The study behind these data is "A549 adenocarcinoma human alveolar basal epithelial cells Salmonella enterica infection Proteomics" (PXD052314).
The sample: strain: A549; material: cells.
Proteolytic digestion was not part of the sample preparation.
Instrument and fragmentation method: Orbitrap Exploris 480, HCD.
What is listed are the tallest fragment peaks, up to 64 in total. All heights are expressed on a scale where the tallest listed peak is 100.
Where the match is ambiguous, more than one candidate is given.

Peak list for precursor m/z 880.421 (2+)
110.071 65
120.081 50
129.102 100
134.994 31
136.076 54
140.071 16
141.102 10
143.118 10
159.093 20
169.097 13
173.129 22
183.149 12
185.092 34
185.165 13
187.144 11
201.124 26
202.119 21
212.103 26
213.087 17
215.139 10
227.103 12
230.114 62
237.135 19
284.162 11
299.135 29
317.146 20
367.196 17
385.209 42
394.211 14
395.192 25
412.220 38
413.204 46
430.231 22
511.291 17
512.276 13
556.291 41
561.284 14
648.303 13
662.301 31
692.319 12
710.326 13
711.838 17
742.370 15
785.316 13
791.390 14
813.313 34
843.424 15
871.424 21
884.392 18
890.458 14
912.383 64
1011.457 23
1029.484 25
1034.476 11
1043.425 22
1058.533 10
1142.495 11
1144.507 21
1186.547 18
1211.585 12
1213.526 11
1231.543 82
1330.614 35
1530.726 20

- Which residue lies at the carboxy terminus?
  Leucine or isoleucine (L/I)

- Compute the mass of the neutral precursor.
  1758.827 Da, which is the difference m/z − 1.00728 multiplied by 2.

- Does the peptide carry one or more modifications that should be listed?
  Modifications to report: none.

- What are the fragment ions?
  556.29 [y5] | 742.37 [y6] | 843.42 [y7] | 1029.48 [y9] | 1144.51 [y10] | 1231.54 [y11] | 1330.61 [y12] | 1530.73 [y14] | 230.11 [b2] | 317.15 [b3] | 430.23 [b4] | 1213.53 [y11-H2O] | 212.10 [b2-H2O] | 213.09 [b2-NH3] | 299.14 [b3-H2O] | 412.22 [b4-H2O] | 413.20 [b4-NH3] | 511.29 [b5-H2O] | 512.28 [b5-NH3] | 1186.55 [b11-H2O] | 662.30 [b12-H2O^2] | 711.84 [b13-H2O^2] | 202.12 [a2] | 871.42 [precursor-H2O^2] | 173.13 [internal-SL-CO] | 201.12 [internal-SL] | 237.14 [internal-HV] | 110.07 [imm. H] | 159.09 [imm. W]

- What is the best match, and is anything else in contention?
  1) QTSLVSDGETWHVMGI [99%]

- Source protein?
  D-3-phosphoglycerate dehydrogenase (PHGDH, O43175, Homo sapiens), residues 496 to 511.

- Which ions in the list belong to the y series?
  y5, y6, y7, y9, y10, y11, y12 and y14.